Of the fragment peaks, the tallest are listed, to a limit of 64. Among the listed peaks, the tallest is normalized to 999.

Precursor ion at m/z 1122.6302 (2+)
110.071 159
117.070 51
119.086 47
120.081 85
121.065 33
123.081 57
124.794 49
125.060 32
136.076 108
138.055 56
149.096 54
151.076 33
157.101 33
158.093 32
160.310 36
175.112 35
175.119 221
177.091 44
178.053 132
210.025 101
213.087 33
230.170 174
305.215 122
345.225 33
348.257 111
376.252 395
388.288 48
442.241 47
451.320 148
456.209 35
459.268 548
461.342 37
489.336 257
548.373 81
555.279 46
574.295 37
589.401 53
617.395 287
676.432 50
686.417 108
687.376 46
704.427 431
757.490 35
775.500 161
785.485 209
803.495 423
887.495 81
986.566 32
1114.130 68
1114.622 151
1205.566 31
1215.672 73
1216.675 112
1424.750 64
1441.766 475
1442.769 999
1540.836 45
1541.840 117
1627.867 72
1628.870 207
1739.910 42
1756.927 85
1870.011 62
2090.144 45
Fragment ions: y1-NH3 158.09; y1 175.12; tag ion 305.22; y3 345.23; a1 348.26; b1 376.25; y4-NH3 442.24; internal PETQ 456.21; y4 459.27; a2 461.34; b2 489.34; internal PETQV 555.28; y5 574.30; a3 589.40; b3 617.40; a4 676.43; b4-H2O 686.42; y6 687.38; b4 704.43; a5 775.50; b5-H2O 785.49; b5 803.50; y8 887.50; y9 986.57; y10 1114.62; y11 1215.67; y13-NH3 1424.75; y13 1441.77; y14 1540.84; y15 1627.87
Best hit: (tmtpro)-ALQSVPETQVSILDNGLR - 0.99
Modifications: a TMTpro tag on the N-terminus
Theoretical neutral mass: 2243.2446 Da
Error: +0.6 ppm
Bonds covered: 14 of 17
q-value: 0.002
From protein: Cytochrome b-c1 complex subunit 1, mitochondrial (Uqcrc1, Q9CZ13)
Observed mass: 2243.246 Da
Specificity: one end was not made by the enzyme
Order not shown by the fragments: P6-E7, S11-I12, G16-L17

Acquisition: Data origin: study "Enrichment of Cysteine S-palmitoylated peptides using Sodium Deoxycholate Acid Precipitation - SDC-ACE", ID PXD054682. The study covers Acyrthosiphon pisum and Mus musculus. Sample conditions: material: tissue membrane protein fraction (pooled TMT mix of six tissues); tmt channels: kidney, heart, brain, liver, brown adipose tissue, white adipose tissue (2 replicates each), tissue mixture; extract: SDC-ACE enriched de-palmitoylated peptides; method: TMTpro labelling, high pH RP fractionation, Orbitrap Exploris 480, HCD; fraction: high pH fraction 04. Enzyme used for proteolysis: trypsin. Frag. method: HCD.